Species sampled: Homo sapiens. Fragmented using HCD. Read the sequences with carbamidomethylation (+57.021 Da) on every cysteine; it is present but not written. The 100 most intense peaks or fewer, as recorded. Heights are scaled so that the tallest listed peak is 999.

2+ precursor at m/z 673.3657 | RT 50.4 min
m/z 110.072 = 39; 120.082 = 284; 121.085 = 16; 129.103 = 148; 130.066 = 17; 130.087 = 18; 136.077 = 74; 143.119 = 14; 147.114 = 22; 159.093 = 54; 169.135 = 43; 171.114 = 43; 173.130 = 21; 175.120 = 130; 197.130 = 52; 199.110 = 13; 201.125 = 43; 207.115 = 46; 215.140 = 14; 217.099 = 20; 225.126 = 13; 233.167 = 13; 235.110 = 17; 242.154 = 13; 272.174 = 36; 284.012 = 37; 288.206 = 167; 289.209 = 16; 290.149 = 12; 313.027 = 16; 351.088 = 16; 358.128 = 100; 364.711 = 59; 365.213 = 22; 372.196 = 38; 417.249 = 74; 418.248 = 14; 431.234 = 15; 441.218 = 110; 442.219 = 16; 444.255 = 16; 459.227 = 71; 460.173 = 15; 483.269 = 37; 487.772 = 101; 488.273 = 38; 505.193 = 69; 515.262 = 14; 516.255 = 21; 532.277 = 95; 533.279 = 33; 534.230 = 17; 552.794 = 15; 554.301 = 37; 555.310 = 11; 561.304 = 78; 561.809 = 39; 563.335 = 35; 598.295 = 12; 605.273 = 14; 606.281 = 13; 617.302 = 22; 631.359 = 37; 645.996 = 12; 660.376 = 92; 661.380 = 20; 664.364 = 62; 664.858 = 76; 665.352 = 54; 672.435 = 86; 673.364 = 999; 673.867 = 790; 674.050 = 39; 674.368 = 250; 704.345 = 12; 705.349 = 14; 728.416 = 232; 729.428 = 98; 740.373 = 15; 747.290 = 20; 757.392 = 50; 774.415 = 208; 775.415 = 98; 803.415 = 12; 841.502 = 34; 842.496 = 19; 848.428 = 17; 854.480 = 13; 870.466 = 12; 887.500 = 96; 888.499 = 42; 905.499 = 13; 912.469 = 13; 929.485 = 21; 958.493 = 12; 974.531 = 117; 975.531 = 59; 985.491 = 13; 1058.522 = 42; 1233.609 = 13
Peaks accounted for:
* 175.120 = y1
* 288.206 = y2
* 417.249 = y3
* 532.277 = y4
* 660.376 = y5
* 774.415 = y6
* 887.500 = y7
* 444.255 = y7^2
* 974.531 = y8
* 487.772 = y8^2
* 561.304 = y9^2
* 225.126 = b2
* 372.196 = b3
* 459.227 = b4
* 929.485 = b8
* 1058.522 = b9
* 757.392 = y6-17
* 870.466 = y7-17
* 552.794 = y9-17^2
* 207.115 = b2-18
* 441.218 = b4-18
* 554.301 = b5-18
* 912.469 = b8-17
* 197.130 = a2
* 431.234 = a4
* 664.364 = p-18^2
* 664.858 = p-17^2
* 673.364 = p^2
* 173.130 = int. SL-28
* 201.125 = int. SL
* 217.099 = int. FS-18
* 235.110 = int. FS
* 120.082 = imm F
* 121.085 = imm F 13C
* 289.209 = y2 13C
* 418.248 = y3 13C
* 442.219 = b4-18 13C
* 488.273 = y8^2 13C
* 533.279 = y4 13C
* 561.809 = y9^2 13C
* 661.380 = y5 13C
* 673.867 = p^2 13C
* 674.368 = p^2 13C2
* 775.415 = y6 13C
* 888.499 = y7 13C
* 975.531 = y8 13C
Best candidate: [-17.0265]-QLFSLNKDELR
Match probability: 0.99
Close rivals: none
Explained intensity: 71%
Protein match: Epidermal growth factor receptor kinase substrate 8 (EPS8, Q12929)
Location: 754-764
Observed mass: 1344.717 Da
Order not fixed by the main ion series: Q1-L2